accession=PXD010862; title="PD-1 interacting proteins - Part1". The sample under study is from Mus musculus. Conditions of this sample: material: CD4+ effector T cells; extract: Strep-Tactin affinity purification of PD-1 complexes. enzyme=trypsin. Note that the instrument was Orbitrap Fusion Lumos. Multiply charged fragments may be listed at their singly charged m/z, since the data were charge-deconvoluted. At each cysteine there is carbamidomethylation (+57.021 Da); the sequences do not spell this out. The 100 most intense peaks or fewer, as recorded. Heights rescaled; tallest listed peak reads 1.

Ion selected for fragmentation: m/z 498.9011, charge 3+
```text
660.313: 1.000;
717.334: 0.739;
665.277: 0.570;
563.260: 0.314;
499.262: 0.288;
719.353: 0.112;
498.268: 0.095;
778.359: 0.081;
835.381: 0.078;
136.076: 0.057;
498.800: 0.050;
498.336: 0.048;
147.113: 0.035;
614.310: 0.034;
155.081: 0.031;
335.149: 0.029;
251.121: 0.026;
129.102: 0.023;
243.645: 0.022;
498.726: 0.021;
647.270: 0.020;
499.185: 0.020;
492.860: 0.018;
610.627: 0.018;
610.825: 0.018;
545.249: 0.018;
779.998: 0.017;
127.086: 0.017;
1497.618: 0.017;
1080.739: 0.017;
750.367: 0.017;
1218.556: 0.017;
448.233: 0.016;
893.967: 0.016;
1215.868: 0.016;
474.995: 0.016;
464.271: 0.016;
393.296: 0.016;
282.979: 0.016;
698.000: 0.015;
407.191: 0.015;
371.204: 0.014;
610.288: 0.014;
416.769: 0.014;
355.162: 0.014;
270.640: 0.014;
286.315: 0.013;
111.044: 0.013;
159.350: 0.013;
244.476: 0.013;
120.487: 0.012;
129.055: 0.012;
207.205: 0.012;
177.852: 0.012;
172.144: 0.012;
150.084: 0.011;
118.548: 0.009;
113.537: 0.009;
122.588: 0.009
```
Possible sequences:
1) KDYEEIGPS[Formyl]ICR (very likely)
Precursor error: -0.4 ppm
Matched intensity: 71%
From protein: Actin-related protein 3 (Actr3, Q99JY9)
Location: 398-409
Species: Mus musculus
Measured neutral mass: 1493.681 Da
Order not fixed by the main ion series: K1-Y3, C11-R12
What each peak is: y2 335.149 | y3 448.233 | y4 563.260 | y5 660.313 | y6 717.334 | b3 407.191 | b5 665.277 | b6 778.359 | b7 835.381 | y4-H2O 545.249 | b5-H2O 647.270 | a6 750.367 | internal GP-CO 127.086 | internal GP 155.081 | Y immonium 136.076